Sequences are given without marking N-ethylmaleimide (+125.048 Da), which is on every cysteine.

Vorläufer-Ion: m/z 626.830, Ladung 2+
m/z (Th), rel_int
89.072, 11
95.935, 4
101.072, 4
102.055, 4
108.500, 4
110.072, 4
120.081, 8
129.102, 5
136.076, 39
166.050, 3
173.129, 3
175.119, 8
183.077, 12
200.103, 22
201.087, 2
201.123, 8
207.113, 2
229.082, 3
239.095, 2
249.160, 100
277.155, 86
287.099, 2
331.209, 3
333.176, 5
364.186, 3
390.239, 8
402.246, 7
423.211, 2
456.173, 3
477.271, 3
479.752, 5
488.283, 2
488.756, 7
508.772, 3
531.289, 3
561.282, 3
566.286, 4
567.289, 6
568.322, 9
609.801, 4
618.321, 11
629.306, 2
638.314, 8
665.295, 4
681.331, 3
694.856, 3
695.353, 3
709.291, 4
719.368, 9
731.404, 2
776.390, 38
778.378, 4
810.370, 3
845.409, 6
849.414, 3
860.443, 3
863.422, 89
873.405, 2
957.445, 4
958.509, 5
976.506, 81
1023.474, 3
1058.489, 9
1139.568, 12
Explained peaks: y1 at 175.119 | y3 at 331.209 | y4 at 402.246 | y5 at 531.289 | y6 at 618.321 | y7 at 719.368 | y8 at 776.390 | y9 at 863.422 | y10 at 976.506 | y10 2+ at 488.756 | y11 at 1139.568 | b2 at 277.155 | b3 at 390.239 | b4 at 477.271 | y9-H2O at 845.409 | y9-H2O 2+ at 423.211 | y10-H2O 2+ at 479.752 | y11-H2O 2+ at 561.282 | a2 at 249.160 | internal LS-CO at 173.129 | internal EA-H2O at 183.077 | internal EA at 201.087 | internal LS at 201.123 | internal YLS at 364.186 | imm(E) at 102.055 | imm(Y) at 136.076
Sequence: IYLSGTSEAGVR
Probability correct: 0.99
Could also be: n/a
Elemental formula: C54H89N15O19; Calculated monoisotopic mass: 1251.6459 Da; Intensity explained: 76%; Backbone bonds with an ion: 10 of 11; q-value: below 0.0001; Protein's organism: Drosophila melanogaster

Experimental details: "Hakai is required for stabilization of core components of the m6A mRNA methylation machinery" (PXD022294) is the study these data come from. Organism(s): Drosophila melanogaster. The sample was digested using trypsin. MS/MS on Q Exactive Plus, fragmentation by HCD.